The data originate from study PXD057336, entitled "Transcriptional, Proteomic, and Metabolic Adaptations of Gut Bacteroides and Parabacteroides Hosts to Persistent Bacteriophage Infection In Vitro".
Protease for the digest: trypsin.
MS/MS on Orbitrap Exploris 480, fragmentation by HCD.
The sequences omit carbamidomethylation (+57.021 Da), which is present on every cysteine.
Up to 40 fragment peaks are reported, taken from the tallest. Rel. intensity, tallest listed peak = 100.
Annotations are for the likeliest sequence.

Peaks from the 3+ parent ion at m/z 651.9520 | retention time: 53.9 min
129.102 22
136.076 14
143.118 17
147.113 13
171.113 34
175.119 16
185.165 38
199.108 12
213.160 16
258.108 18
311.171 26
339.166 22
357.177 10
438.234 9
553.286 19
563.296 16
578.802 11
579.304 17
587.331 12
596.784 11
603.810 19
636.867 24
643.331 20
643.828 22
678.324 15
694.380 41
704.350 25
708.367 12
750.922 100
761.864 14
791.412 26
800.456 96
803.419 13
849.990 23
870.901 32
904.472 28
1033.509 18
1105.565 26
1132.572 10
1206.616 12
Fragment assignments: 136.076 imm. Y, 175.119 y1, 596.784 y10^2+, 708.367 y5, 761.864 y14^2+
Best candidate: DNDSATGTPSNDAYQEIR [possible, 60%]
Precursor neutral mass: 1952.834 Da
Probably co-isolated: AVVETVCVVNGR (2+, m/z 651.85): 171.113 b2, 704.350 y6, 803.419 y7, 904.472 y8, 1033.509 y9, 1132.572 y10